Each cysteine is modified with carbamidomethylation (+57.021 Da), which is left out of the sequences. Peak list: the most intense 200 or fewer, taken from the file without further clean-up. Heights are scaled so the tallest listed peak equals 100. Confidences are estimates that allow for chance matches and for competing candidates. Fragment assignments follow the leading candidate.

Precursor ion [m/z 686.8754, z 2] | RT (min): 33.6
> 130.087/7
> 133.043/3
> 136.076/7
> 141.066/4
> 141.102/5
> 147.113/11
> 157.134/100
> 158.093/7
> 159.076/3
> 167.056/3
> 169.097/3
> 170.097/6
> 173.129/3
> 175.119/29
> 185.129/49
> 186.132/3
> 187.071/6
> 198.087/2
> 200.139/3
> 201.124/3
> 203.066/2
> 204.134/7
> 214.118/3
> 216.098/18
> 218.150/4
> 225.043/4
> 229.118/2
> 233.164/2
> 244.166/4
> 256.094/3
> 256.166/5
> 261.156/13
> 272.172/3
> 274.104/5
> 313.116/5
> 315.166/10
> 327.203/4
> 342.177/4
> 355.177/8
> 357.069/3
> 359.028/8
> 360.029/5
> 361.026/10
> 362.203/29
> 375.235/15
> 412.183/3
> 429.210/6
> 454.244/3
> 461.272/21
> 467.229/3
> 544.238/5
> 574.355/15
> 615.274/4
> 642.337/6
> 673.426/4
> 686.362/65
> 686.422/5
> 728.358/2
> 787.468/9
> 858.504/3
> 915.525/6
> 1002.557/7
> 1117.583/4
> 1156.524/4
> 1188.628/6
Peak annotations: [(147.11, "y1 +K"), (204.13, "y2 +G"), (261.16, "y3 +G"), (362.20, "y4 +T"), (461.27, "y5 +V"), (574.36, "y6 +I"), (673.43, "y7 +V"), (787.47, "y8 +N"), (858.50, "y9 +A"), (915.53, "y10 +G"), (1002.56, "y11 +S"), (1117.58, "y12 +D"), (1188.63, "y13 +A"), (185.13, "b2 +AI"), (256.17, "b3 +A"), (130.09, "y1-NH3"), (157.13, "a2"), (141.07, "int. TG-H2O"), (159.08, "int. TG"), (173.13, "int. VT-CO"), (187.07, "int. AD"), (198.09, "int. SGA-H2O"), (201.12, "int. VT"), (203.07, "int. DS"), (214.12, "int. NV"), (216.10, "int. SGA"), (256.09, "int. ADS-H2O"), (274.10, "int. ADS"), (315.17, "int. VTGG"), (327.20, "int. NVI"), (342.18, "int. GANV"), (186.13, "b2 M+1")]
Best hit: AIADSGANVIVTGGK
Estimated confidence: confident, 99%
Modified residues: none
Formula: C58H101N17O21
Error: +0.3 ppm
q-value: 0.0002
Precursor neutral mass: 1371.736 Da

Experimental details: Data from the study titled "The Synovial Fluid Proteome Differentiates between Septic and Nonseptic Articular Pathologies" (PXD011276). The sample is from Equus caballus. Protein cleavage by trypsin. The spectra were recorded on Q Exactive.